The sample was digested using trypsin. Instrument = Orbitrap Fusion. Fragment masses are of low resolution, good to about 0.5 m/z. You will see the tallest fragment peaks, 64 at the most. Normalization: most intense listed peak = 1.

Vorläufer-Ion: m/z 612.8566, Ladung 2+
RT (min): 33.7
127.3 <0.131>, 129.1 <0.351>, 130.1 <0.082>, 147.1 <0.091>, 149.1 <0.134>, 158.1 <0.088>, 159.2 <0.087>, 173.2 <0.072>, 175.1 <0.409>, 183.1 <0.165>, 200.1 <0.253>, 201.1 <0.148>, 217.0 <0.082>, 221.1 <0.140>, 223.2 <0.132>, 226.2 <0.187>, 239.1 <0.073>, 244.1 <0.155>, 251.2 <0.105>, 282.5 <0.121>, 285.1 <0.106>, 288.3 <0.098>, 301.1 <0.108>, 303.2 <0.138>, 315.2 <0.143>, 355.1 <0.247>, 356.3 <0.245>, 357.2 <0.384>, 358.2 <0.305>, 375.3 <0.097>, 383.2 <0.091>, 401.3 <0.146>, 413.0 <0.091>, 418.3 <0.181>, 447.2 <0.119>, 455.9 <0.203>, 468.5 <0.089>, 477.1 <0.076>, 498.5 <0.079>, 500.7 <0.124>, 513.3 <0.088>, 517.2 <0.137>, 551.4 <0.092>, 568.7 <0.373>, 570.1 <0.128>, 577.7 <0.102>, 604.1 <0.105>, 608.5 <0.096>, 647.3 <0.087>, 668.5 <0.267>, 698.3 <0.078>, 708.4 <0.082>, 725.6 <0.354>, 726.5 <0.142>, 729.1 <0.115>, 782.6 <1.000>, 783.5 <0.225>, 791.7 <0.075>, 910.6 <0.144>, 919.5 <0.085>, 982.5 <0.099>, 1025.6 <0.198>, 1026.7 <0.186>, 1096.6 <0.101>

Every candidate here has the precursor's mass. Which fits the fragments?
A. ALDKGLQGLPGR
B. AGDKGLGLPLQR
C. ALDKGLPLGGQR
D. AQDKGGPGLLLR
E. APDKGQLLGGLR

Selected: D, AQDKGGPGLLLR.

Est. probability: 99%
Peaks accounted for: 158.1: y(1)-NH3, 175.1: y(1), 183.1: b(2)-NH3, 200.1: b(2), 288.3: y(2), 315.2: b(3), 401.3: y(3), 455.9: y(9)++, 513.3: y(10)++, 604.1: precursor-H2O++, 668.5: y(6), 725.6: y(7), 726.5: y(7) isotope, 782.6: y(8), 783.5: y(8) isotope, 910.6: y(9), 919.5: b(10)-H2O, 1025.6: y(10)